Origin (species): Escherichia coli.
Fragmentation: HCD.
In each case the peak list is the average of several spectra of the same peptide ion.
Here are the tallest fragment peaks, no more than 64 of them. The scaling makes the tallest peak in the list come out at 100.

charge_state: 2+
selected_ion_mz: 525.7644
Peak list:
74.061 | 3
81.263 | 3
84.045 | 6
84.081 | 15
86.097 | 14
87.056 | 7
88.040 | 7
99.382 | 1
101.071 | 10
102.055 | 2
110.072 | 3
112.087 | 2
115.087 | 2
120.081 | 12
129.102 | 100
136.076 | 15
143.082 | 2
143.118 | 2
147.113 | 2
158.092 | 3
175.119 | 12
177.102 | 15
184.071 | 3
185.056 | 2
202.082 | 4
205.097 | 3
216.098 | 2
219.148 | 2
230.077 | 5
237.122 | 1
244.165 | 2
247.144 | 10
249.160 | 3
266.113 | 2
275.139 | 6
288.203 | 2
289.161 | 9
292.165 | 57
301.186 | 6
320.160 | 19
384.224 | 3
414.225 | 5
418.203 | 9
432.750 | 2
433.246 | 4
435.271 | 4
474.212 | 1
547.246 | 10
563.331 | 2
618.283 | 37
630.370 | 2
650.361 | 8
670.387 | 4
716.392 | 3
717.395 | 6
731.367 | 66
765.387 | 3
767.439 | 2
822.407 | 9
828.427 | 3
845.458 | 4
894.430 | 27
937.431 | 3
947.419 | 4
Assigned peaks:
y1 +R 175.119
y3 +GG 289.161
y4 +E 418.203
y5 +E 547.246
y6 +A 618.283
y7 +L 731.367
y8 +Y 894.430
b2 +(+57.02)-VY 320.160
b3 +L 433.246
y1-NH3 158.092
a1 129.102
a2 292.165
imm. E-H2O 84.045
imm. L/I 86.097
imm. E 102.055
imm. R-NH3 112.087
imm. Y 136.076
First choice: (+57.02)-VYLAEEGGR
Est. probability: 0.99
Alternative assignments: none found
Mods: carbamidomethylation on the N-terminus; Elemental formula: C45H71N13O16; Cleavages seen: 7 of 8; Protein: Protease 7 (ompT, P09169); Protein positions: 49-57; Taxon: Escherichia coli; Stretches of unproven order: none